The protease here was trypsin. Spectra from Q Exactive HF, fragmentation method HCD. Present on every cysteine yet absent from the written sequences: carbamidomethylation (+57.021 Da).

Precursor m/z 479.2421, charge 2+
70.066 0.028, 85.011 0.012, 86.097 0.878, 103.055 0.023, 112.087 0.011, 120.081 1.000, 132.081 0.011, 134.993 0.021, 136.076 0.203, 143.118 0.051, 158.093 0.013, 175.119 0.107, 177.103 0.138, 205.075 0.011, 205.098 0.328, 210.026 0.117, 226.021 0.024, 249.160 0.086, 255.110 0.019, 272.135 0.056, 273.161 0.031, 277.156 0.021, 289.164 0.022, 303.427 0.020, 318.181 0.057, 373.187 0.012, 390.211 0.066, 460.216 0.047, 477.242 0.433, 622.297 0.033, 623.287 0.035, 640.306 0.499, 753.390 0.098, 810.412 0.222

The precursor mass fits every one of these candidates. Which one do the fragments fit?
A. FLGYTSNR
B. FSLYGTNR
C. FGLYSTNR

Option C, FGLYSTNR. Count the b and y ions that match: 6 for A, 4 for B and 9 for C.

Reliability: 99%
Matched peaks: imm. L/I = 86.10, imm. R-NH3 = 112.09, imm. F = 120.08, imm. Y = 136.08, y1-NH3 = 158.09, y1 = 175.12, a2 = 177.10, b2 = 205.10, internal-LY-CO = 249.16, y2-NH3 = 272.14, internal-LY = 277.16, y2 = 289.16, b3 = 318.18, y3-NH3 = 373.19, y3 = 390.21, y4-NH3 = 460.22, y4 = 477.24, y5-H2O = 622.30, y5 = 640.31, y6 = 753.39, y7 = 810.41